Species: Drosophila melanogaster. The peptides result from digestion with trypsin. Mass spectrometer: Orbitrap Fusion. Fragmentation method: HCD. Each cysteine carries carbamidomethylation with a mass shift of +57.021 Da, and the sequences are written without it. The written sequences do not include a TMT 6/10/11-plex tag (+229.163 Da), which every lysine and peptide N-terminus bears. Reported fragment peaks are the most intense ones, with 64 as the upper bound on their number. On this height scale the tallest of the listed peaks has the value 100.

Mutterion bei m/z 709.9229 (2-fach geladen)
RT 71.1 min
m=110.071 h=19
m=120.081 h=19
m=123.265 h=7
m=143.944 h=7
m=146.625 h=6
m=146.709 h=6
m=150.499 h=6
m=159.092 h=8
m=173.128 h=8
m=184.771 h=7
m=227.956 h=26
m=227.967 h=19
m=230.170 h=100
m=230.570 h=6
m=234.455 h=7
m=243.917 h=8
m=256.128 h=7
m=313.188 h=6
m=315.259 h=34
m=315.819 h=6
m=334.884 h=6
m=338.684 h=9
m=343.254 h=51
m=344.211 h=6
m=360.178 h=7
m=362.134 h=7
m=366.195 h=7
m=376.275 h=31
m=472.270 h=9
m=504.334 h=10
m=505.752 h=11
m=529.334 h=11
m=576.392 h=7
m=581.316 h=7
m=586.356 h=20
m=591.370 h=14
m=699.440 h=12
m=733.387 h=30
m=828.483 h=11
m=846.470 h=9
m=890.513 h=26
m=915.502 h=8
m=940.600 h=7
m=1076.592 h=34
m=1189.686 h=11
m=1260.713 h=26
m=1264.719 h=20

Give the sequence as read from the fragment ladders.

Since the precursor at m/z 709.9229 has charge 2+, its neutral mass is 1417.831 Da.

y ions, from the C-terminus, starting at water plus a proton (19.018):
y1 376.275: +357.257 = K(+229.16)
y2 504.334: +128.059 = Q
y3 591.370: +87.036 = S
y 890.513: +299.143 = a stretch of undetermined residues
y 1076.592: +186.079 = W
Intact peptide (MH+) less the final y ion: 342.25 = L/I with the terminal +229.16

b series, read from the N-terminus, beginning at a proton (1.007):
b1 343.254: +342.247 = L/I with the terminal +229.16
b2 529.334: +186.080 = W
b3 586.356: +57.022 = G
b4 699.440: +113.084 = L/I
b5 828.483: +129.043 = E
Beyond the last b ion, up to the whole peptide (MH+, less water): 572.34 = a stretch of undetermined residues

Peptide matched to the spectrum: LWGLESQK, computed mass 1417.833 Da. The ladders do not distinguish L from I.

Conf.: 0.99
Fragment annotation: 159.092 (immonium W) | 230.170 (intact tag) | 315.259 (a1) | 343.254 (b1) | 376.275 (y1) | 504.334 (y2) | 529.334 (b2) | 586.356 (b3) | 591.370 (y3) | 699.440 (b4) | 828.483 (b5) | 890.513 (y6) | 1076.592 (y7)